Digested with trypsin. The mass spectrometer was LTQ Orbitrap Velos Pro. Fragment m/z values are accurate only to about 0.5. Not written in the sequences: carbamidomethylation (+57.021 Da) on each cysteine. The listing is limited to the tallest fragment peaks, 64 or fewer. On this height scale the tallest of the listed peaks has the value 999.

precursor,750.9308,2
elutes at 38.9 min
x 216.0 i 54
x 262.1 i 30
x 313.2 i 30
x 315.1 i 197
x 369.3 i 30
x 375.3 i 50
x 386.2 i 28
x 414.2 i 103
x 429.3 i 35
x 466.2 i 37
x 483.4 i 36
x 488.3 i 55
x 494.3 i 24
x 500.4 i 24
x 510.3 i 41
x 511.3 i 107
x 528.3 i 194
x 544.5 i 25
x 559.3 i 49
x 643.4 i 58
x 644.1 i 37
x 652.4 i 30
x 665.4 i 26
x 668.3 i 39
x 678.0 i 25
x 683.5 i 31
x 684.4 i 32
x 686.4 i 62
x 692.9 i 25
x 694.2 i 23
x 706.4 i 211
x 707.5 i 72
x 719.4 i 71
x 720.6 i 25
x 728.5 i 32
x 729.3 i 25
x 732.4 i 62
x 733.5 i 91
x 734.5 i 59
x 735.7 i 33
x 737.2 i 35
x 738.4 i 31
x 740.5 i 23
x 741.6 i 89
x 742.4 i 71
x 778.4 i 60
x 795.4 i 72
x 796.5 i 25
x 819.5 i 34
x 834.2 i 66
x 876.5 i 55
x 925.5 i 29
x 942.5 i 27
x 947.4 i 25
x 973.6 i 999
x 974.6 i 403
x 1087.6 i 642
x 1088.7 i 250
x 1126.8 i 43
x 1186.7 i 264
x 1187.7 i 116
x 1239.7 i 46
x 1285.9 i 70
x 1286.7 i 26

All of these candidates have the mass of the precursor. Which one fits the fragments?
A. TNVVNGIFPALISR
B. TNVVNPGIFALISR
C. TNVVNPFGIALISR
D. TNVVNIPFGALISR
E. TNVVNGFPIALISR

Best fit: B
b and y ion matches: 17 for A, 21 for B, 19 for C, 18 for D and 18 for E.

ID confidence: 0.99
Annotated peaks: 973.6 is y9 | 1087.6 is y10 | 974.6 is y9 M+1 | 1186.7 is y11 | 1088.7 is y10 M+1 | 706.4 is y6 | 315.1 is b3 | 528.3 is b5 | 1187.7 is y11 M+1 | 511.3 is b5-NH3 | 414.2 is b4 | 741.6 is precursor-H2O^2+ | 795.4 is b8 | 707.5 is y6 M+1 | 1285.9 is y12 | 778.4 is b8-NH3 | 643.4 is y12^2+ | 488.3 is y4 | 876.5 is y8 | 216.0 is b2 | 375.3 is y3 | 559.3 is y5 | 1239.7 is b12 | 1126.8 is b11 | 510.3 is b5-H2O | 819.5 is y7 | 262.1 is y2 | 925.5 is b9-NH3 | 386.2 is a4 | 942.5 is b9 | 1286.7 is y12 M+1 | 665.4 is b7-NH3 | 796.5 is b8 M+1 | 500.4 is a5